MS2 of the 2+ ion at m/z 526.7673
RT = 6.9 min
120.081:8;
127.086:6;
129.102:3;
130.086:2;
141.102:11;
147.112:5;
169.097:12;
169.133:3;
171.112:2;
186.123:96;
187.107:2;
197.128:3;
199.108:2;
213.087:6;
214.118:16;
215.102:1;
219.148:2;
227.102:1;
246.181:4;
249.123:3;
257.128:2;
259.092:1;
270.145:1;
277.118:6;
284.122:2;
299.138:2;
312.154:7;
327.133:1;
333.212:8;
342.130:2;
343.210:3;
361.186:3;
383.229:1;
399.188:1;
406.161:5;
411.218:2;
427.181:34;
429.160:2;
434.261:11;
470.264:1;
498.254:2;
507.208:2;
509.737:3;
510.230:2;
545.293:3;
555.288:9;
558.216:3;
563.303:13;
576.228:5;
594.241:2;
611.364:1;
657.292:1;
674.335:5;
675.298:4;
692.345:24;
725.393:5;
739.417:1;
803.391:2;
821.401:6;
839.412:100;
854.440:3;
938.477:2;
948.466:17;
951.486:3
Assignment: NVFEETSVK
Posterior probability: 0.99
Error: +1.4 ppm
Explained intensity: 67%
Bond coverage: 8 of 8
Precursor neutral mass: 1051.520 Da
Peak annotations:
120.081:8 [imm(F)];
127.086:6 [unknown];
129.102:3 [y(1)-H2O];
130.086:2 [y(1)-NH3];
141.102:11 [unknown];
147.112:5 [y(1)];
169.097:12 [internal SV-H2O];
169.133:3 [unknown];
171.112:2 [unknown];
186.123:96 [a(2)];
187.107:2 [internal SV];
197.128:3 [unknown];
199.108:2 [unknown];
213.087:6 [unknown];
214.118:16 [b(2)];
215.102:1 [unknown];
219.148:2 [unknown];
227.102:1 [unknown];
246.181:4 [y(2)];
249.123:3 [internal FE-CO];
257.128:2 [unknown];
259.092:1 [internal EE];
270.145:1 [unknown];
277.118:6 [internal FE];
284.122:2 [unknown];
299.138:2 [unknown];
312.154:7 [unknown];
327.133:1 [unknown];
333.212:8 [y(3)];
342.130:2 [unknown];
343.210:3 [unknown];
361.186:3 [b(3)];
383.229:1 [unknown];
399.188:1 [unknown];
406.161:5 [internal FEE];
411.218:2 [unknown];
427.181:34 [unknown];
429.160:2 [unknown];
434.261:11 [y(4)];
470.264:1 [unknown];
498.254:2 [unknown];
507.208:2 [internal FEET];
509.737:3 [unknown];
510.230:2 [unknown];
545.293:3 [y(5)-H2O];
555.288:9 [unknown];
558.216:3 [unknown];
563.303:13 [y(5)];
576.228:5 [unknown];
594.241:2 [unknown];
611.364:1 [unknown];
657.292:1 [unknown];
674.335:5 [y(6)-H2O];
675.298:4 [unknown];
692.345:24 [y(6)];
725.393:5 [unknown];
739.417:1 [unknown];
803.391:2 [unknown];
821.401:6 [y(7)-H2O];
839.412:100 [y(7)];
854.440:3 [unknown];
938.477:2 [y(8)];
948.466:17 [unknown];
951.486:3 [unknown]

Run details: Experimental condition: material: cells. The protease used was trypsin. MS instrument: Orbitrap Fusion Lumos.